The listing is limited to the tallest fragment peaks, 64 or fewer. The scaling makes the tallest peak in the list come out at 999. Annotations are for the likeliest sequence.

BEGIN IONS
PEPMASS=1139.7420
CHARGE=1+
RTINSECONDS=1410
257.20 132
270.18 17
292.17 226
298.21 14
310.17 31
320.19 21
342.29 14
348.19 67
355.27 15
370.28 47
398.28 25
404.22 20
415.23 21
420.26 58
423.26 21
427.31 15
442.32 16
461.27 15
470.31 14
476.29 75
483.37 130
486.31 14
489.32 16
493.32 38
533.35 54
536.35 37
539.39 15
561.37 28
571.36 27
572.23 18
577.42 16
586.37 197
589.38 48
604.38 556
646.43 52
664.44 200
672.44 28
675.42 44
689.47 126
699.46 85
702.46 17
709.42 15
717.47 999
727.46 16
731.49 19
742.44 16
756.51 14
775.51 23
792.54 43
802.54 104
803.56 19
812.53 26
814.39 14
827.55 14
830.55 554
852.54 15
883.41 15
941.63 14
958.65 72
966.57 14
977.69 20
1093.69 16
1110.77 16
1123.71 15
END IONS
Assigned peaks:
717.47,b(6)
604.38,b(5)
830.55,b(7)
292.17,y(2)-H2O
664.44,y(5)
586.37,b(5)-H2O
257.20,internal KK
483.37,internal KKIL
689.47,a(6)
699.46,b(6)-H2O
476.29,b(4)
958.65,b(8)
348.19,b(3)
420.26,internal YKK
533.35,internal LYKK
370.28,internal KKI
792.54,y(6)
536.35,y(4)
310.17,y(2)
812.53,b(7)-H2O
775.51,y(6)-NH3
320.19,a(3)
423.26,y(3)
355.27,internal KIL
941.63,b(8)-NH3
Matches:
1. ALYKKILKY, almost certain
Calculated mass: 1138.7114 Da
Matched intensity: 81%
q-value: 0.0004
Protein: Ras-related protein Rab-20 (RAB20, Q9NX57)
Precursor neutral mass: 1138.735 Da
Stretches of unproven order: A1-Y3

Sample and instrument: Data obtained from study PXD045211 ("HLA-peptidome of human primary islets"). The sample is from Homo sapiens. Conditions of this sample: material: pancreatic islets; clinical group: non-diabetic donor; treatment: none (untreated); extract: HLA class I-bound peptides (W6/32 immunoprecipitation). No protease was added before measurement. The experiment used timsTOF SCP as its mass spectrometer.